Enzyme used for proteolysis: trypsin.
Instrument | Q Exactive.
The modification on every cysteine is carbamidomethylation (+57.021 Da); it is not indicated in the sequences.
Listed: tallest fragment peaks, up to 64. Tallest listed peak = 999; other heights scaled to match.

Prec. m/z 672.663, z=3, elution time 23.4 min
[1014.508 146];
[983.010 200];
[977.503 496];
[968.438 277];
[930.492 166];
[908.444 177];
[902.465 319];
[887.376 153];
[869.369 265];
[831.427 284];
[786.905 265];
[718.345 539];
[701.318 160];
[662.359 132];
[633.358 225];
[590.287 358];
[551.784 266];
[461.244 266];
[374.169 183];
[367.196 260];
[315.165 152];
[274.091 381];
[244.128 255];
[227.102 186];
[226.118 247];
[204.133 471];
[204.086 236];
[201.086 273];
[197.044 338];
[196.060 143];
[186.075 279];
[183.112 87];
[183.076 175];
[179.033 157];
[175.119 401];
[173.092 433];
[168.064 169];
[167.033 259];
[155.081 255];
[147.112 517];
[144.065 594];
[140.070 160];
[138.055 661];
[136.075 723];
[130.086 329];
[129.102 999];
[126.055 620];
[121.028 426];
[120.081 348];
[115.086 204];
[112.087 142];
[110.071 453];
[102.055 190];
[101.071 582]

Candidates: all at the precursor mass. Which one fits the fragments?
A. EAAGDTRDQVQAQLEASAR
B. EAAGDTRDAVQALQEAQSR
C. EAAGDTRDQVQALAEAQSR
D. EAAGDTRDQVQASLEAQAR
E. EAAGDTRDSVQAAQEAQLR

B; EAAGDTRDAVQALQEAQSR.

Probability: 99%
Ions assigned: 101.071: imm. Q | 102.055: a1+ | 112.087: imm. R-NH3 | 173.092: a2+ | 175.119: y1+ | 183.076: b2-H2O+ | 201.086: b2+ | 244.128: a3+ | 461.244: y4+ | 590.287: y5+ | 701.318: b7+ | 718.345: y6+ | 786.905: y14++ | 831.427: y7+ | 869.369: b9-H2O+ | 887.376: b9+ | 902.465: y8+ | 908.444: y17++ | 968.438: b10-H2O+